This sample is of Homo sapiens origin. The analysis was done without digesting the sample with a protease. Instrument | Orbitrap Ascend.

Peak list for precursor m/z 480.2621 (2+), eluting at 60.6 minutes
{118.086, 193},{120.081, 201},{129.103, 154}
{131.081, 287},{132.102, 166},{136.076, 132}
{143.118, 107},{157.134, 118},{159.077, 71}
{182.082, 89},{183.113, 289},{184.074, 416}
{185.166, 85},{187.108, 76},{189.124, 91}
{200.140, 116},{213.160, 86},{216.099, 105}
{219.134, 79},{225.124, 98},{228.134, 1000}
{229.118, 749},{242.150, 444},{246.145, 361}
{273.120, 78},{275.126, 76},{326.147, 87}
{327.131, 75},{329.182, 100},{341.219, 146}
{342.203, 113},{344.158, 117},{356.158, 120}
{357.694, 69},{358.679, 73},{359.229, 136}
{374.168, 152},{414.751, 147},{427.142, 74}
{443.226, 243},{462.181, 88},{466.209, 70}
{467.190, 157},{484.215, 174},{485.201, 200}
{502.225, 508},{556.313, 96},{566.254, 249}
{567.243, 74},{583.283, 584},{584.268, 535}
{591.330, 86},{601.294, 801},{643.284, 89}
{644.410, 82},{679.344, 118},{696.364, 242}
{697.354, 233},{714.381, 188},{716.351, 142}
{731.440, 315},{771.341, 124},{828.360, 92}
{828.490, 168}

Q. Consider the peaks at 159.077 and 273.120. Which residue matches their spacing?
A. The gap is 114.043, which matches asparagine (N), residue mass 114.043.

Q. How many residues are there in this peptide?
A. A total of 9 residues.

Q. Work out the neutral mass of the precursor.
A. The m/z less the proton mass (1.00728), all multiplied by 2, is 958.510 Da.

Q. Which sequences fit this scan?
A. SANTQVLQV, probability 0.99

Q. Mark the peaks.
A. {"y1+": 118.086, "y2+": 246.145, "y3+": 359.229, "b2+": 159.077, "b3+": 273.120, "b4+": 374.168, "b5+": 502.225, "b6+": 601.294, "b7+": 714.381, "y2-H2O+": 228.134, "y2-NH3+": 229.118, "y3-H2O+": 341.219, "y3-NH3+": 342.203, "b4-H2O+": 356.158, "b5-H2O+": 484.215, "b5-NH3+": 485.201, "b6-H2O+": 583.283, "b6-NH3+": 584.268, "b7-H2O+": 696.364, "b7-NH3+": 697.354, "a2+": 131.081, "internal VL-CO": 185.166, "internal VL": 213.160, "internal NT": 216.099, "internal LQ": 242.150, "internal NTQ-H2O": 326.147, "internal TQV": 329.182, "internal NTQ": 344.158, "internal NTQV": 443.226}

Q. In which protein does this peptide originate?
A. Transmembrane protein 132A (TMEM132A, Q24JP5), residues 445 to 453.

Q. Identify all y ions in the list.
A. y1, y2 and y3.

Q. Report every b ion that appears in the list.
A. b2, b3, b4, b5, b6 and b7.